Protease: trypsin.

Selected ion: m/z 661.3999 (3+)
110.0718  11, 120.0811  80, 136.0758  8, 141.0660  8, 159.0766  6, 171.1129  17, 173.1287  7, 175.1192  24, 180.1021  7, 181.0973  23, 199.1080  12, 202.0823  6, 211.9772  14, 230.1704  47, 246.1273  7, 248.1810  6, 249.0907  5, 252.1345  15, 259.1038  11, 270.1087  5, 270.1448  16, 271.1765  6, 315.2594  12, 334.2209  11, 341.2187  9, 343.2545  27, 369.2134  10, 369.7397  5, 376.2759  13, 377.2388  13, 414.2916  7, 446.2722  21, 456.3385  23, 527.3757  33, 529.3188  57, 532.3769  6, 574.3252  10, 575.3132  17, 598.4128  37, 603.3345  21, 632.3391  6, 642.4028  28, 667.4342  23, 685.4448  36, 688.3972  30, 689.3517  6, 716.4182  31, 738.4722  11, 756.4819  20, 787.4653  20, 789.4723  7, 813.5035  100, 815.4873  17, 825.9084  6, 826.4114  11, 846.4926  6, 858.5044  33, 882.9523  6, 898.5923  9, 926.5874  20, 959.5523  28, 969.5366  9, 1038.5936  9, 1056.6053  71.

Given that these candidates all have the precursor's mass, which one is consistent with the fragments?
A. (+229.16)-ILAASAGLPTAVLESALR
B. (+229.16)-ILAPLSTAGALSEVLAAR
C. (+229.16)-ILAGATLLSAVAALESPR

A, peptide (+229.16)-ILAASAGLPTAVLESALR.

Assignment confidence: high
Fragment assignments:
- AS-H2O internal, 141.0660
- AS internal, 159.0766
- GL internal, 171.1129
- y1, 175.1192
- PT-H2O internal, 181.0973
- PT internal, 199.1080
- intact tag, 230.1704
- PTA-H2O internal, 252.1345
- PTA internal, 270.1448
- y2-NH3, 271.1765
- a1, 315.2594
- b1, 343.2545
- GLPT internal, 369.2134
- y4, 446.2722
- b2, 456.3385
- b3, 527.3757
- y5, 575.3132
- b4, 598.4128
- b5-H2O, 667.4342
- b5, 685.4448
- y6, 688.3972
- b6-H2O, 738.4722
- b6, 756.4819
- y7, 787.4653
- b7, 813.5035
- y8, 858.5044
- a8, 898.5923
- b8, 926.5874
- y9, 959.5523
- y10-H2O, 1038.5936
- y10, 1056.6053
Probable second peptide in the scan: (+229.16)-LADLFGTELM(+15.99)TVIC(+57.02)LDDYHSLDRK(+229.16), charge 5, m/z 660.75; its peaks: y1 376.2759, b2 414.2916, b3 529.3188, y2 532.3769, b4 642.4028, b5 789.4723, b6 846.4926